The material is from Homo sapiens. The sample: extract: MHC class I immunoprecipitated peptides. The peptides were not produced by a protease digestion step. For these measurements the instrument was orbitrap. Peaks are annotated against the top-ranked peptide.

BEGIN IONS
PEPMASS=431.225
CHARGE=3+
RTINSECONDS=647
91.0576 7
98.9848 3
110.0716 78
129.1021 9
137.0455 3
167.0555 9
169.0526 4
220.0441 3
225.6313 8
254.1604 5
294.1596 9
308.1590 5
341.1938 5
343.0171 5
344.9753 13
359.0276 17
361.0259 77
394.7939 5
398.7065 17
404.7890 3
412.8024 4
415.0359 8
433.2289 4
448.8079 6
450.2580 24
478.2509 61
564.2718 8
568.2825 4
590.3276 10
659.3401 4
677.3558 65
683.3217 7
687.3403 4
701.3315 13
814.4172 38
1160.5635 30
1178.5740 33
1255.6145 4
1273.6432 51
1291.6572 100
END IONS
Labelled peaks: 590.3276: y5, 677.3558: y6 +S, 814.4172: y7 +H, 568.2825: y10^2+ +PSH, 254.1604: b2 +RP, 341.1938: b3 +S, 478.2509: b4 +H, 308.1590: b5^2+ +H, 1160.5635: b10, 659.3401: y6-H2O, 398.7065: y7-H2O^2+, 450.2580: a4, 1291.6572: precursor, 110.0716: imm H
Shortlist:
1) RPSHHSQRSSL, probability 99%
Molecular formula: C52H86N22O17; Calculated mass: 1290.6541 Da